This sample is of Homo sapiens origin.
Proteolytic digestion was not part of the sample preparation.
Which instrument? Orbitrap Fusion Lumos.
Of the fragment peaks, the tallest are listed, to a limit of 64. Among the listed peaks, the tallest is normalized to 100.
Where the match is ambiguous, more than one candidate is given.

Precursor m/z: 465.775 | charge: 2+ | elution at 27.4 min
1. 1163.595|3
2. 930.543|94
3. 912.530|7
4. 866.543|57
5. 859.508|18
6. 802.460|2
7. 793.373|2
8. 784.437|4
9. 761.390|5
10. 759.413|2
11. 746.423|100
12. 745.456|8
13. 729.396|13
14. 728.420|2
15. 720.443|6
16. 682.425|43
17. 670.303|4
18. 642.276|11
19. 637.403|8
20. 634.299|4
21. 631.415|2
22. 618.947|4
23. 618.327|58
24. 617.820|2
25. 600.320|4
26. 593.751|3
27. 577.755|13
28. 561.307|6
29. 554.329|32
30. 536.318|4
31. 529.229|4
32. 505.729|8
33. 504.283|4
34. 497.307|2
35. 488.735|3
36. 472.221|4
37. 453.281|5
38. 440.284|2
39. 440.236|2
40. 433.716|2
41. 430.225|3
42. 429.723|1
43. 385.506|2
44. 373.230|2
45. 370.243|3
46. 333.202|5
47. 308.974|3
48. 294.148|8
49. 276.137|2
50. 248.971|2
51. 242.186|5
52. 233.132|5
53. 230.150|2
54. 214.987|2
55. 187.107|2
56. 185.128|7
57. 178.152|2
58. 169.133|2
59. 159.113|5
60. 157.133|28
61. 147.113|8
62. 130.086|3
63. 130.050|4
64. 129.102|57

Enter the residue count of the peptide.
Residues: 9.

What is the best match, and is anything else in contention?
ALKGGPLM(ox)K
Probability: 0.99

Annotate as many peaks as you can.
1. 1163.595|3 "none"
2. 930.543|94 "precursor"
3. 912.530|7 "none"
4. 866.543|57 "none"
5. 859.508|18 "y8"
6. 802.460|2 "none"
7. 793.373|2 "none"
8. 784.437|4 "b8"
9. 761.390|5 "none"
10. 759.413|2 "none"
11. 746.423|100 "y7"
12. 745.456|8 "none"
13. 729.396|13 "y7-NH3"
14. 728.420|2 "none"
15. 720.443|6 "b8-CH4SO"
16. 682.425|43 "y7-CH4SO"
17. 670.303|4 "none"
18. 642.276|11 "none"
19. 637.403|8 "b7"
20. 634.299|4 "none"
21. 631.415|2 "none"
22. 618.947|4 "none"
23. 618.327|58 "y6"
24. 617.820|2 "none"
25. 600.320|4 "none"
26. 593.751|3 "none"
27. 577.755|13 "none"
28. 561.307|6 "y5"
29. 554.329|32 "y6-CH4SO"
30. 536.318|4 "none"
31. 529.229|4 "none"
32. 505.729|8 "none"
33. 504.283|4 "y4"
34. 497.307|2 "y5-CH4SO"
35. 488.735|3 "none"
36. 472.221|4 "none"
37. 453.281|5 "none"
38. 440.284|2 "y4-CH4SO"
39. 440.236|2 "none"
40. 433.716|2 "none"
41. 430.225|3 "none"
42. 429.723|1 "none"
43. 385.506|2 "none"
44. 373.230|2 "none"
45. 370.243|3 "b4"
46. 333.202|5 "none"
47. 308.974|3 "none"
48. 294.148|8 "y2"
49. 276.137|2 "y2-H2O"
50. 248.971|2 "none"
51. 242.186|5 "none"
52. 233.132|5 "none"
53. 230.150|2 "y2-CH4SO"
54. 214.987|2 "none"
55. 187.107|2 "none"
56. 185.128|7 "b2"
57. 178.152|2 "none"
58. 169.133|2 "none"
59. 159.113|5 "none"
60. 157.133|28 "a2"
61. 147.113|8 "y1"
62. 130.086|3 "y1-NH3"
63. 130.050|4 "none"
64. 129.102|57 "y1-H2O"

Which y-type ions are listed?
y1, y2, y4, y5, y6, y7 and y8.

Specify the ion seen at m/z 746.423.
m/z 746.423 is assigned as y7, that is, the last 7 residues (KGGPLMK), charge 1+.